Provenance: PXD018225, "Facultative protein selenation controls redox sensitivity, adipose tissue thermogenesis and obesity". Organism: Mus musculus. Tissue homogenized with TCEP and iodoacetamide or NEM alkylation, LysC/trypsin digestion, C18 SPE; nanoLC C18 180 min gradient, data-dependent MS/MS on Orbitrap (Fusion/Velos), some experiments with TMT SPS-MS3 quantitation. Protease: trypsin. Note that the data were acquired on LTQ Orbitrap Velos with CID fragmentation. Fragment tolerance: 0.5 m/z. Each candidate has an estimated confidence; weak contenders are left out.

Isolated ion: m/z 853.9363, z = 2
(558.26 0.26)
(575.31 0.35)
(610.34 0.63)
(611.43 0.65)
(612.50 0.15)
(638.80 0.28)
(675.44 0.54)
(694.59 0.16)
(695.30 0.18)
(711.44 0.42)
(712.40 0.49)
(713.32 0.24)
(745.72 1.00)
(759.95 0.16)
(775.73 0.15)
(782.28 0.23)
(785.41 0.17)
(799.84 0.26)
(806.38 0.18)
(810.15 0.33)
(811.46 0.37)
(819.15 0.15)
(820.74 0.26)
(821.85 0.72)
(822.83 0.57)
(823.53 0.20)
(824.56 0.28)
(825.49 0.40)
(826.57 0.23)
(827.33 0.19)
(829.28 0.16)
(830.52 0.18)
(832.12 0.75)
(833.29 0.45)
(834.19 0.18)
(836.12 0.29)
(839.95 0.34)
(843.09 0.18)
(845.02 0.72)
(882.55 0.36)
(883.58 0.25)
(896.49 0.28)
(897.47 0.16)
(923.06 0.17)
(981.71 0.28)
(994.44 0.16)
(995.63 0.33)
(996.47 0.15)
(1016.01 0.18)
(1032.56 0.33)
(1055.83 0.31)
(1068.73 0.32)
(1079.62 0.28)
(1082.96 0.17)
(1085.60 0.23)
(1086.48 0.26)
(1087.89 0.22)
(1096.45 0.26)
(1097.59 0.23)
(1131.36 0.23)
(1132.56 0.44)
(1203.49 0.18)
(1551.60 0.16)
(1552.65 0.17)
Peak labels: 675.44 = y6, 1132.56 = y11, 575.31 = b3, 830.52 = b6, 1032.56 = b8, 1203.49 = b10, 845.02 = precursor-H2O 2+
Likeliest peptide: (+229.16)-VMDAALSDGNVETR
Confidence: high
Modifications: a TMT 6/10/11-plex tag on the N-terminus
Formula: C67[13C]4H120N19[15N]O26S
Backbone bonds with an ion: 4 of 13
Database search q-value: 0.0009
Protein match: HEAT repeat-containing protein 5A (Heatr5a, Q5PRF0)
Protein positions: 394-407
Protein's organism: Mus musculus
Neutral mass: 1705.858 Da
Order not shown by the fragments: V1-D3, A4-L6, S7-D8, G9-N10, V11-R14